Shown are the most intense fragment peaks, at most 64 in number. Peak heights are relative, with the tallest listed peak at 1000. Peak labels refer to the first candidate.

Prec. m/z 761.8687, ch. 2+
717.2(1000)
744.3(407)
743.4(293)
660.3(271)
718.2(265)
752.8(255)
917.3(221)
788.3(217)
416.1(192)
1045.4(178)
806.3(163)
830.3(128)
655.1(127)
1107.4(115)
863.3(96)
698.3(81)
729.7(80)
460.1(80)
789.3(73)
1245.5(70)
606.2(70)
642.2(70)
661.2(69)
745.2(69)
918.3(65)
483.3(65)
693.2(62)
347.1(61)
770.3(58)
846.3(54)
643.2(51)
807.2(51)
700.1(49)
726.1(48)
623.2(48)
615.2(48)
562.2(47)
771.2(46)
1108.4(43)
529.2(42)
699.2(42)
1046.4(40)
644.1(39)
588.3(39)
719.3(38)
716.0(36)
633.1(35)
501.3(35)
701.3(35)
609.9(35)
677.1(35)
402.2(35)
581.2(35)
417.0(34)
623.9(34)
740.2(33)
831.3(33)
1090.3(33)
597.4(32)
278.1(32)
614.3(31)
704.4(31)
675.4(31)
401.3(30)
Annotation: 416.1 -> y4; 660.3 -> y6; 717.2 -> y7; 830.3 -> y8; 917.3 -> y9; 1045.4 -> y10; 1245.5 -> y12; 623.2 -> y12++; 278.1 -> b2; 606.2 -> b5; 693.2 -> b6; 806.3 -> b7; 863.3 -> b8; 1107.4 -> b10; 642.2 -> y6-H2O; 700.1 -> y7-NH3; 347.1 -> b3-H2O; 460.1 -> b4-H2O; 788.3 -> b7-H2O; 846.3 -> b8-NH3; 1090.3 -> b10-NH3; 752.8 -> parent-H2O++; 417.0 -> y4 M+1; 661.2 -> y6 M+1; 718.2 -> y7 M+1; 807.2 -> b7 M+1; 831.3 -> y8 M+1; 918.3 -> y9 M+1; 1046.4 -> y10 M+1; 1108.4 -> b10 M+1
Sequences that fit:
* NYSIQSIGPM[Oxidation]PGSR [secure, 99%]
Chemical formula: C64H103N19O22S | Precursor mass error: -1.1 ppm | Protein match: mRNA endoribonuclease toxin LS (rnlA, P52129) | Taxon: Escherichia coli | Observed mass: 1521.723 Da | Residues whose order the peaks leave open: N1-Y2, S3-I4, P9-M10, P11-R14

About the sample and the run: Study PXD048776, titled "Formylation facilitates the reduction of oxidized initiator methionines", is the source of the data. The sample material stems from Escherichia coli. The sample: method: C18 nanoLC, Orbitrap Fusion Lumos, positive mode, DDA CID. The proteins underwent trypsin digestion. Fragmentation = CID. Fragment masses are of low resolution, good to about 0.5 m/z.